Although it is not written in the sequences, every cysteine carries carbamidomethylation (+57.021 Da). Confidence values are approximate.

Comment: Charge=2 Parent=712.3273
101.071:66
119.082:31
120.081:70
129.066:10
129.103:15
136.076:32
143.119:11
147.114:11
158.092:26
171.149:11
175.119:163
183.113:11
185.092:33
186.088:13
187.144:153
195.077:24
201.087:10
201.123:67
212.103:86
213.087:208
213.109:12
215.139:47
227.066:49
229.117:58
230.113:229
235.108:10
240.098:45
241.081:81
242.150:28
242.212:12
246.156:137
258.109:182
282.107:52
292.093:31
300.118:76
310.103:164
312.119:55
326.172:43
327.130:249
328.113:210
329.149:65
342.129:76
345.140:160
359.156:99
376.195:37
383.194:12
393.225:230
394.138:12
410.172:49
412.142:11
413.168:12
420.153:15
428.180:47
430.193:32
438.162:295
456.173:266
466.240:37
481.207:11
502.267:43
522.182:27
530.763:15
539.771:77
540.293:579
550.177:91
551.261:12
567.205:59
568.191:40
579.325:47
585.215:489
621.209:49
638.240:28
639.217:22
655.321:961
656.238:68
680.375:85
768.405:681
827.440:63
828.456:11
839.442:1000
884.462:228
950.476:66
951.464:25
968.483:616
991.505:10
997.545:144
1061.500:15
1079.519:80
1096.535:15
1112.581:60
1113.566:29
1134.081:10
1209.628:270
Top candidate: (pyro)-QDTQEAIDFFAR
Confidence: very strong
Molecular formula: C63H90N16O22 | Calculated monoisotopic mass: 1422.6416 Da | Intensity explained: 76% | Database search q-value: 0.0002 | Neutral mass: 1422.640 Da
What each peak is: 175.119 y1 | 246.156 y2 | 393.225 y3 | 540.293 y4 | 655.321 y5 | 768.405 y6 | 839.442 y7 | 968.483 y8 | 1096.535 y9 | 227.066 b2 | 328.113 b3 | 456.173 b4 | 585.215 b5 | 158.092 y1-NH3 | 376.195 y3-NH3 | 950.476 y8-H2O | 951.464 y8-NH3 | 1079.519 y9-NH3 | 539.771 y9-H2O++ | 310.103 b3-H2O | 438.162 b4-H2O | 567.205 b5-H2O | 568.191 b5-NH3 | 638.240 b6-H2O | 300.118 a3 | 428.180 a4 | 201.087 internal EA | 201.123 internal ID-CO | 212.103 internal TQ-H2O | 229.117 internal ID | 230.113 internal TQ | 240.098 internal QE-H2O | 258.109 internal QE | 327.130 internal DTQ-H2O | 345.140 internal DTQ | 359.156 internal TQE | 410.172 internal DFF | 430.193 internal TQEA | 481.207 internal DFFA | 101.071 immonium Q | 120.081 immonium F

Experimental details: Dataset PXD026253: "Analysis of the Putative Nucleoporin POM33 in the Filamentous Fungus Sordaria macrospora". Taxon: Sordaria macrospora. Mycelium grown 3 d in liquid BMM; anti-TagRFP-T immunoprecipitation on Protein G Dynabeads; SDS-PAGE, lanes cut into 4 pieces, tryptic in-gel digestion, C18 StageTips; nanoLC C18 94 min gradient, Q Exactive HF, top10 HCD DDA; MaxQuant LFQ. Conditions of this sample: material: mycelium; medium: biomalt maize medium (BMM), liquid; time: 3 days growth; extract: anti-TagRFP-T pulldown, in-gel tryptic digest. The protease used was trypsin. Which instrument? Q Exactive HF. Multiply charged fragments may be listed at their singly charged m/z, since the data were charge-deconvoluted.